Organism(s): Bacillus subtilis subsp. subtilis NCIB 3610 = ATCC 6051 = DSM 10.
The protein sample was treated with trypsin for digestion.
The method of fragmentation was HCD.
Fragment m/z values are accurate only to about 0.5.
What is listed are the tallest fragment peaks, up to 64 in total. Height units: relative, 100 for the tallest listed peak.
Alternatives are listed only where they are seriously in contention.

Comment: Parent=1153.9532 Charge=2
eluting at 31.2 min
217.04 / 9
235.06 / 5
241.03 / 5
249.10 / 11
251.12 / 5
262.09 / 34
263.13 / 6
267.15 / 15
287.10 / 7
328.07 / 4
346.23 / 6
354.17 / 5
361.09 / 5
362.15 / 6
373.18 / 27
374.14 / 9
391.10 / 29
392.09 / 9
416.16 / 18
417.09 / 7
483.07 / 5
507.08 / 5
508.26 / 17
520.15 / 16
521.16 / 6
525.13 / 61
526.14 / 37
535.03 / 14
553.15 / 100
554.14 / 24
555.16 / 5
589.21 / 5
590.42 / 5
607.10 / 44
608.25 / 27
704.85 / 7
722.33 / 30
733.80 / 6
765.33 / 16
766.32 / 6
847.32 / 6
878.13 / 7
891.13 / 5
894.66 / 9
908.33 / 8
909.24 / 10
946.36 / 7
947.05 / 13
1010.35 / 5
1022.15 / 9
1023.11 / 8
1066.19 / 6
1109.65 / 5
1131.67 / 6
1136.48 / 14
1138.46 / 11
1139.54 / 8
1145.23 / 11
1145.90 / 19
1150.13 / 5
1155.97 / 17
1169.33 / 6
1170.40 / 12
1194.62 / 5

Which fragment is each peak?
553.15 = b5; 525.13 = a5; 607.10 = y5; 262.09 = y2; 722.33 = y6; 391.10 = y3; 373.18 = y3-H2O; 554.14 = b5 iso1; 1145.90 = precursor-NH3++; 416.16 = b4; 520.15 = y4; 765.33 = b7; 535.03 = b5-H2O; 1145.23 = precursor-H2O++; 1138.46 = b10; 392.09 = y3 iso1; 908.33 = y7; 1139.54 = b10 iso1; 287.10 = b3; 946.36 = y15++; 521.16 = y4 iso1; 766.32 = b7 iso1; 1169.33 = y9; 589.21 = y5-H2O

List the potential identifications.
{"ASQEHPDEDEFNWDSEEDK": "near certain, 99%"}

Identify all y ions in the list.
y2, y3, y4, y5, y6, y7, y9 and y15.

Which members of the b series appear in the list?
b3, b4, b5, b7 and b10.